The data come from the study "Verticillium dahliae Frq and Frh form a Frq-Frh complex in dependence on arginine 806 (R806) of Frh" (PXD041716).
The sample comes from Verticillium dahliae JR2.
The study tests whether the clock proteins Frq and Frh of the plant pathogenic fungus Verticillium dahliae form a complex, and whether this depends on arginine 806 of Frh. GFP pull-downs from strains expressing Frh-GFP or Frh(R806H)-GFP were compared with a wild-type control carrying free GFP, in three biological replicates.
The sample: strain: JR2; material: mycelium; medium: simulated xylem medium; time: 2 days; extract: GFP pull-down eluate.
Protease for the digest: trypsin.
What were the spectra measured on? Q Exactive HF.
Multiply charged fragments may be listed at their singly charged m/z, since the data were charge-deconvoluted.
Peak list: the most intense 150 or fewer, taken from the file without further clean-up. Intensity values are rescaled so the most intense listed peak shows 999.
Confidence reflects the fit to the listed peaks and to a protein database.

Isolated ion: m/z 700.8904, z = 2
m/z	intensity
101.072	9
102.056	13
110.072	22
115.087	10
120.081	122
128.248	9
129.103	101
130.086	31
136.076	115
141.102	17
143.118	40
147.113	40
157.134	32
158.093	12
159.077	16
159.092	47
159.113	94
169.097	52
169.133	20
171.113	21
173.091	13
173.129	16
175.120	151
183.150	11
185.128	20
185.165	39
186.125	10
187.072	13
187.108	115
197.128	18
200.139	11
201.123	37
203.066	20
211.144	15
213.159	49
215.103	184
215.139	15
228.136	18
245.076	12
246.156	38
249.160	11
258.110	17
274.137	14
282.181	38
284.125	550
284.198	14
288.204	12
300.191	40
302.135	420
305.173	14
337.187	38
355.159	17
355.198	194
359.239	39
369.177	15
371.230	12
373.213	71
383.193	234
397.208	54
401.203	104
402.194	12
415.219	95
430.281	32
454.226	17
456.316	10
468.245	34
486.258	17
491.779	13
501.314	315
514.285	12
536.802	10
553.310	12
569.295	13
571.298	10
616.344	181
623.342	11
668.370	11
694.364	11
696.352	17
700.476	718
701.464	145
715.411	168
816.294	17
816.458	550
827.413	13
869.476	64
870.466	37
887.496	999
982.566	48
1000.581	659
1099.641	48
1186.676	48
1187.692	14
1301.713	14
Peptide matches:
#1 VDSVIATVDAALAR (prob. 99%)
Modifications: none; Chemical formula: C60H105N17O21; Precursor error: -0.6 ppm; Intensity explained: 70%; Backbone bonds with an ion: 13 of 13; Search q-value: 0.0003; Source protein: Large ribosomal subunit protein mL60 (BJF96_g1696, A0A2J8D6B2); Protein positions: 38-51; Taxon: Verticillium dahliae
Fragment annotation:
* 175.120 = y1
* 246.156 = y2
* 359.239 = y3
* 430.281 = y4
* 501.314 = y5
* 616.344 = y6
* 715.411 = y7
* 816.458 = y8
* 887.496 = y9
* 1000.581 = y10
* 1099.641 = y11
* 1186.676 = y12
* 1301.713 = y13
* 215.103 = b2
* 302.135 = b3
* 401.203 = b4
* 514.285 = b5
* 158.093 = y1-NH3
* 869.476 = y9-H2O
* 870.466 = y9-NH3
* 982.566 = y10-H2O
* 284.125 = b3-H2O
* 383.193 = b4-H2O
* 668.370 = b7-H2O
* 187.108 = a2
* 274.137 = a3
* 157.134 = int. IA-CO
* 159.077 = int. DA-CO
* 173.091 = int. AT
* 173.129 = int. TV-CO
* 185.128 = int. IA
* 185.165 = int. VI-CO
* 187.072 = int. DA
* 201.123 = int. TV
* 203.066 = int. DS
* 213.159 = int. VI
* 258.110 = int. DAA
* 282.181 = int. SVI-H2O
* 284.198 = int. VIA
* 300.191 = int. SVI
* 371.230 = int. SVIA
* 415.219 = int. DSVI